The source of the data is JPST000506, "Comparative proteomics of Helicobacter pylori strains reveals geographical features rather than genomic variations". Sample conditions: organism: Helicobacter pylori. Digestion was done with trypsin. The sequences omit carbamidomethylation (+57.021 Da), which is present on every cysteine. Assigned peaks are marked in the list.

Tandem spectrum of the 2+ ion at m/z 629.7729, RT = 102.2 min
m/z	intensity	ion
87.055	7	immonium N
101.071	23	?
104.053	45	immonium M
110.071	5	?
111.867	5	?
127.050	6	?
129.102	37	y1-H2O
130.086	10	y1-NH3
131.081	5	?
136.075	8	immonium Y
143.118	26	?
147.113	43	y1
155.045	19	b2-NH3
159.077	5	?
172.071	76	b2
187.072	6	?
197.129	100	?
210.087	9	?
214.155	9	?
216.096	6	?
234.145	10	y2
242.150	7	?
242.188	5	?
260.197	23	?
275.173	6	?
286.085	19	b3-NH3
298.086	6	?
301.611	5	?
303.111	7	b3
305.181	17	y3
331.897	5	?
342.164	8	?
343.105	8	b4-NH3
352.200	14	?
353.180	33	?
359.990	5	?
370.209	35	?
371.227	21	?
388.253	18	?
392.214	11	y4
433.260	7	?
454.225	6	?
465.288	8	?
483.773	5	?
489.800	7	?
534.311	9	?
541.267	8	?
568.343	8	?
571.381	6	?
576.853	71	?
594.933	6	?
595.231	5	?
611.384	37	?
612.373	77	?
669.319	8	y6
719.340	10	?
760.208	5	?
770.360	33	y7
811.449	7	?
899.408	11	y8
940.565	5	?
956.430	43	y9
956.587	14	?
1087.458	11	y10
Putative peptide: GNMGQ[Deamidated]TNYSASK
Estimated confidence: 98%
Precursor error: +1.3 ppm | Intensity explained: 38% | Order taken from the database: G1-N2, N7-Y8